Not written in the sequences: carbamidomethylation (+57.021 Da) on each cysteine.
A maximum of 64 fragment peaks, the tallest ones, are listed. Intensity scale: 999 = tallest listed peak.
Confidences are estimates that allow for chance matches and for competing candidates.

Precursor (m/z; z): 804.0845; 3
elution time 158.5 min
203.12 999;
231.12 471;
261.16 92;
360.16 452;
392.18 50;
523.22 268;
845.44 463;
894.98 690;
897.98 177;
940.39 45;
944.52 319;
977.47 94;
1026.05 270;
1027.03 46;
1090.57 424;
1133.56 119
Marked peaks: 261.16: y3 +GGK | 977.47: y9 | 1133.56: y11 +GV | 845.44: y16^2+ | 894.98: y17^2+ +V | 944.52: y18^2+ +V | 1026.05: y19^2+ +Y | 1090.57: y20^2+ +E | 231.12: b2 +MV | 360.16: b3 +E | 523.22: b4 +Y | 203.12: a2 | 392.18: internal-VEY
Interpretation: MVEYVVSLDKLGVHDVEHVGGK (0.90)
PTMs: none
Chemical formula: C107H172N28O33S
Monoisotopic mass: 2409.2362 Da
Share of listed intensity explained: 95%
Bonds covered: 8 of 21
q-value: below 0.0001
From protein: Phosphoenolpyruvate synthase (ppsA, Q88L53)
Protein positions: 1-22

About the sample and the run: Source species: Pseudomonas putida KT2440. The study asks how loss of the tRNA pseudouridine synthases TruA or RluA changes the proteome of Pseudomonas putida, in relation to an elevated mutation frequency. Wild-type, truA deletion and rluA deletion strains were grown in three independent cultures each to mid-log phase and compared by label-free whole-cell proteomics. The sample: strain: PaW85 (KT2440 isogenic); material: whole cells; genotype: truA deletion; medium: M9 glucose + casamino acids; time: mid-log phase. The enzyme used for digestion was trypsin. Instrument used: LTQ Orbitrap XL.